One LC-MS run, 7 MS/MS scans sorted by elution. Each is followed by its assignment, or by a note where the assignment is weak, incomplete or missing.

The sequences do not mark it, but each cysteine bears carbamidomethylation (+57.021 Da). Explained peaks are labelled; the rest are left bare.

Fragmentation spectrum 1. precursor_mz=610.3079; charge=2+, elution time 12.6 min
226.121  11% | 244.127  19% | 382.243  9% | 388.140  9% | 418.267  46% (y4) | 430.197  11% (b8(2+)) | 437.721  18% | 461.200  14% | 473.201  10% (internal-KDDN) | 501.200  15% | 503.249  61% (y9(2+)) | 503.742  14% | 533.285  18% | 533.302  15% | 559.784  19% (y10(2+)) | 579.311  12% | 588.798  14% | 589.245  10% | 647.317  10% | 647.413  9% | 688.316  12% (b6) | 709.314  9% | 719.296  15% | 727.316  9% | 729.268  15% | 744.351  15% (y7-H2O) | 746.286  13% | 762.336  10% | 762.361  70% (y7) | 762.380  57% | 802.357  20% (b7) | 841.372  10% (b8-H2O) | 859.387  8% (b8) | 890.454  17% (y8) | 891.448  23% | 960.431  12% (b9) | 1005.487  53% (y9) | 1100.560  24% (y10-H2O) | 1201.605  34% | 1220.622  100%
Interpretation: TLDKDDNGTIK 0.75; or TLDKDNN[Deamidated]GTIK 0.15; or anything else 0.10

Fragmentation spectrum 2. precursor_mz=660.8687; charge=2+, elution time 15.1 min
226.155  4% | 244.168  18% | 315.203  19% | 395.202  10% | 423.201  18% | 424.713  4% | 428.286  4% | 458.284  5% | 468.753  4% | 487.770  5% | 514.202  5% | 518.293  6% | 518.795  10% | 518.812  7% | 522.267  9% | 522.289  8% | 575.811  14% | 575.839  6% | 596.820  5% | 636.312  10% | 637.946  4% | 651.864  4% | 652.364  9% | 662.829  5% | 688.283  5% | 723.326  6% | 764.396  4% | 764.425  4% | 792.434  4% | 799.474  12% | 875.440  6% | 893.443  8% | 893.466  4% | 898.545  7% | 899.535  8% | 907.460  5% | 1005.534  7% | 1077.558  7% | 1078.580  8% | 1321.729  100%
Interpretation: not identified

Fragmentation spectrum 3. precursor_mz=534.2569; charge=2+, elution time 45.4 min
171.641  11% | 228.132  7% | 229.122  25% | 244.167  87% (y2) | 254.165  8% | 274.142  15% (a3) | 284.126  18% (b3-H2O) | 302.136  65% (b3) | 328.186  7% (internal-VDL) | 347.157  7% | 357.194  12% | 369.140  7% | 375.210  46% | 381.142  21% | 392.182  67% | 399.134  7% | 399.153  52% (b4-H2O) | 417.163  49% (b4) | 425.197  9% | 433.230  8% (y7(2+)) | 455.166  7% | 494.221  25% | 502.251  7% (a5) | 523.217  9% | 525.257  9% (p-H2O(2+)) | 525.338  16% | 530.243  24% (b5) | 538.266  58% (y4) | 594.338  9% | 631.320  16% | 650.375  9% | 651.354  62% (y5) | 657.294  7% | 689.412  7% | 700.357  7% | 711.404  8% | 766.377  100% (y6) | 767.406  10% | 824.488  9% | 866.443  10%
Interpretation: [Formyl]-SSVDLFM[Oxidation]PK 0.85; or anything else 0.15

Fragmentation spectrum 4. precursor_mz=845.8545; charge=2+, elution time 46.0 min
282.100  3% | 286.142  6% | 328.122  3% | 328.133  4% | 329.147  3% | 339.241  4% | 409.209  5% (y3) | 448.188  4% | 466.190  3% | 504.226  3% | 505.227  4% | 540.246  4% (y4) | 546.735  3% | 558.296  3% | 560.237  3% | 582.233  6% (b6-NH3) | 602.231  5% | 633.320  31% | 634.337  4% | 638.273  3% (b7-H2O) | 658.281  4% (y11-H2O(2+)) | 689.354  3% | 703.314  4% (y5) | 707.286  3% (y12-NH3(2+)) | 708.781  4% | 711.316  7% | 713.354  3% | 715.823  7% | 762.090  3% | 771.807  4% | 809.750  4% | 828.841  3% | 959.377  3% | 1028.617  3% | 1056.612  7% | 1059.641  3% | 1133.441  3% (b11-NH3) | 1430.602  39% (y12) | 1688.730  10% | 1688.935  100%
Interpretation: MGAPQNGMAEYMFDK at M+1 0.85; or anything else 0.15

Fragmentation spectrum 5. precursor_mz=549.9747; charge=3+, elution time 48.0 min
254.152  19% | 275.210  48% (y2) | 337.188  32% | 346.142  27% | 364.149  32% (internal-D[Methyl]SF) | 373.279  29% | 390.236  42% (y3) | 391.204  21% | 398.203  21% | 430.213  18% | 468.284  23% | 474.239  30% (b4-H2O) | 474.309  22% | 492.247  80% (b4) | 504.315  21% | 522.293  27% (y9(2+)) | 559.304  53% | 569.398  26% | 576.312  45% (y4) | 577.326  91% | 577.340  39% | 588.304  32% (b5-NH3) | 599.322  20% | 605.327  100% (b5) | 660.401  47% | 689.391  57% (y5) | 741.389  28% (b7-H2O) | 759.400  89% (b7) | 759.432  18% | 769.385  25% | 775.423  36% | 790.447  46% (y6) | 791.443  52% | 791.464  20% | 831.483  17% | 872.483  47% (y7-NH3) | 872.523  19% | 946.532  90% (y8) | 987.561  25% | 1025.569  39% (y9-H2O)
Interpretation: KD[Methyl]SFIPGVTLWDKK 0.70; or K[Methyl]DSFIPGVTLWDKK 0.20

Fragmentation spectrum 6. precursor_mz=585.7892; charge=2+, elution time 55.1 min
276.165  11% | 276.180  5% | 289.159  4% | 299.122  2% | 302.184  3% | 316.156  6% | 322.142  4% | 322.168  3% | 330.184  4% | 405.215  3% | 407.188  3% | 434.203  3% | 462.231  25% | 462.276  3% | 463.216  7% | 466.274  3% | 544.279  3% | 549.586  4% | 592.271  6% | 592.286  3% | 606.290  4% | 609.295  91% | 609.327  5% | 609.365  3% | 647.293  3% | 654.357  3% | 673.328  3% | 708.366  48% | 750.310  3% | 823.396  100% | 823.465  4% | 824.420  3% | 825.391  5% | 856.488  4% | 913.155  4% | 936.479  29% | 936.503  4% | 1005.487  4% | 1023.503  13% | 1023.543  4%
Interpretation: unidentified

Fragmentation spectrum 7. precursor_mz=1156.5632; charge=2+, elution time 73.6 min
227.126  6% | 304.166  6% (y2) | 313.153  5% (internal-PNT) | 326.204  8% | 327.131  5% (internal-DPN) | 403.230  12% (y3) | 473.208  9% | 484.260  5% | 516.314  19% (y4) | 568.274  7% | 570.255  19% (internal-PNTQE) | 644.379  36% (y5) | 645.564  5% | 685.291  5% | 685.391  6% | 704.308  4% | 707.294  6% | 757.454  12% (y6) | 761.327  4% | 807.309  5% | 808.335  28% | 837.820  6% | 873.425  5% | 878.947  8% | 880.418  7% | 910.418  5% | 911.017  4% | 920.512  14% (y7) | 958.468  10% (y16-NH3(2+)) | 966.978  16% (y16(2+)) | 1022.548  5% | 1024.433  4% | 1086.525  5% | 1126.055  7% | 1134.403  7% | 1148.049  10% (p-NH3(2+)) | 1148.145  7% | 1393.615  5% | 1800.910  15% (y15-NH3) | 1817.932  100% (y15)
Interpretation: [Formyl]-GFFDPNTQENLTYLQLVER 0.35; or anything else 0.65

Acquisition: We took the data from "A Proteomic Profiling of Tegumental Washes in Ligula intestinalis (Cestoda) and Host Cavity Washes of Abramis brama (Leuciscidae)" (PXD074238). Conditions of this sample: extract: PBS wash with protease inhibitors. Protease used: trypsin. The instrument in this experiment was timsTOF Pro.